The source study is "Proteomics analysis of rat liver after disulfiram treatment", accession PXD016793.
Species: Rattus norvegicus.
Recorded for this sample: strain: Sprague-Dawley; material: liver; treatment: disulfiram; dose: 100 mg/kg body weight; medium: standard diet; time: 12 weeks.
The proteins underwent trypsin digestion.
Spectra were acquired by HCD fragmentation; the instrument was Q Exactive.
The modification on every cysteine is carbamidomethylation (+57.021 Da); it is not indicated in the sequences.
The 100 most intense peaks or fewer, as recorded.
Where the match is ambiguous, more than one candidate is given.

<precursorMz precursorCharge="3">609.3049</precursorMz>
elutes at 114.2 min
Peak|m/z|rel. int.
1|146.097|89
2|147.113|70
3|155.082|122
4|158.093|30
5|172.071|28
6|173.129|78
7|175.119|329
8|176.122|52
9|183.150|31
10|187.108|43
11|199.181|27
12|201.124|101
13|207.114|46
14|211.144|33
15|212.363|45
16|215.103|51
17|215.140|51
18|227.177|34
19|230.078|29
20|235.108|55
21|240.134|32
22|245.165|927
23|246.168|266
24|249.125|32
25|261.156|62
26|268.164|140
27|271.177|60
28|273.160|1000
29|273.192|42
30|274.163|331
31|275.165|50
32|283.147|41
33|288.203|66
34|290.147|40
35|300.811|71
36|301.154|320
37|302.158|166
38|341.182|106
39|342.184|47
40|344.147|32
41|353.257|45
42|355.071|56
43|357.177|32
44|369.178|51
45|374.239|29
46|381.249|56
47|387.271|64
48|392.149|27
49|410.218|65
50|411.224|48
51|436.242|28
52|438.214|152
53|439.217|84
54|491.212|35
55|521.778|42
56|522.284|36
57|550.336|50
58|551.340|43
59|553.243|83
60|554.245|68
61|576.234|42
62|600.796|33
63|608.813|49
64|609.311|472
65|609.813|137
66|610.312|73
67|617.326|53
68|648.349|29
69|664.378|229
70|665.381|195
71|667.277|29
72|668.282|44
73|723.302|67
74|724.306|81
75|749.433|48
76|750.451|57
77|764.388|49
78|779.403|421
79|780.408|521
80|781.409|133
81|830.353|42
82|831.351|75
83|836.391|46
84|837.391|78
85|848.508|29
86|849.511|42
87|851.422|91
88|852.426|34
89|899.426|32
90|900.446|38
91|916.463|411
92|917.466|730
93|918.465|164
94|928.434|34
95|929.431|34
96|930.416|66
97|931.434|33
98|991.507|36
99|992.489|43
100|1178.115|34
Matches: {"VDEFVTGNLSFDQINK": "90%"}
Modified residues: none
Chemical formula: C81H124N20O28
Calculated monoisotopic mass: 1824.8894 Da
Precursor mass error: +1.9 ppm
Intensity explained: 5%
Bonds covered: 9 of 15
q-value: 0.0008
Measured neutral mass: 1824.893 Da
Order not fixed by the main ion series: V1-D2, V5-L9, D12-Q13
Fragment annotation:
147.113: y1
187.108: a2
215.103: b2
261.156: y2
344.147: b3
374.239: y3
491.212: b4
617.326: y5
764.388: y6
851.422: y7
852.426: y7 isotope